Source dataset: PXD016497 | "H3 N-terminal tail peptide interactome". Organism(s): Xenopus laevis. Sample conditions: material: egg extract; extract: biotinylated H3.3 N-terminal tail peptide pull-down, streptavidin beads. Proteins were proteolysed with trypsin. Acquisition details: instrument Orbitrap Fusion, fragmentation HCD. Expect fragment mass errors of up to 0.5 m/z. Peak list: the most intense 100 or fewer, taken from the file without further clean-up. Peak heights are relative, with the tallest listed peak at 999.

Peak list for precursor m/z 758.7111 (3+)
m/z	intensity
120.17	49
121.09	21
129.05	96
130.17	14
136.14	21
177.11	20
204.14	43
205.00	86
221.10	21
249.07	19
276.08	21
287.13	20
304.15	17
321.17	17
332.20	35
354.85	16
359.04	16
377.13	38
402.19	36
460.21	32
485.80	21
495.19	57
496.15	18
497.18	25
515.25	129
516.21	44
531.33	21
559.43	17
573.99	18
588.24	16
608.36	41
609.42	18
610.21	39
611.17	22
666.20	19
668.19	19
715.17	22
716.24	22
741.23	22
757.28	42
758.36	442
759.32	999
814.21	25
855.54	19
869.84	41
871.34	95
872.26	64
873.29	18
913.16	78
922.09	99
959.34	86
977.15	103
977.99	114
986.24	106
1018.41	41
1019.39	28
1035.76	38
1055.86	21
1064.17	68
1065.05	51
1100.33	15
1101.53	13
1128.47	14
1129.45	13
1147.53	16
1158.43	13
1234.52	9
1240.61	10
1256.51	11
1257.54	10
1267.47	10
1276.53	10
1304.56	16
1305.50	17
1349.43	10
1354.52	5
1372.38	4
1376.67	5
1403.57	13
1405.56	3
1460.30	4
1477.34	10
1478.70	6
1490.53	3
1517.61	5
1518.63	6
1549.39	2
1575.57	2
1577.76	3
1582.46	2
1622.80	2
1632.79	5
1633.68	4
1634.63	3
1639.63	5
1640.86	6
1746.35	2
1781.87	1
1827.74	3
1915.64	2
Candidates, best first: {"FGVQTDRVDQSAVNFDYKGK": 0.99}
Formula: C100H152N28O33 | Calculated mass: 2273.1077 Da | Precursor mass error: +1.7 ppm | Cleavages seen: 14 of 19 | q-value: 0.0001 | Precursor neutral mass: 2273.111 Da | Residues the ladder does not order: T5-D6, R7-D9, S11-A12, G19-K20
Assignments:
  120.17 immonium F
  129.05 y1-H2O
  136.14 immonium Y
  177.11 a2
  204.14 y2
  205.00 b2
  276.08 a3
  304.15 b3
  332.20 y3
  377.13 y10+++
  485.80 y8++
  495.19 y4
  496.15 y4 iso1
  515.25 b5-H2O
  573.99 b10++
  608.36 b11-H2O++
  610.21 y5
  814.21 y14++
  871.34 y7
  872.26 y7 iso1
  922.09 y16++
  986.24 y17++
  1018.41 b9
  1019.39 b9 iso1
  1064.17 y19++
  1128.47 y10
  1256.51 y11
  1257.54 y11 iso1
  1304.56 b12
  1354.52 y12-NH3
  1403.57 b13
  1517.61 b14
  1518.63 b14 iso1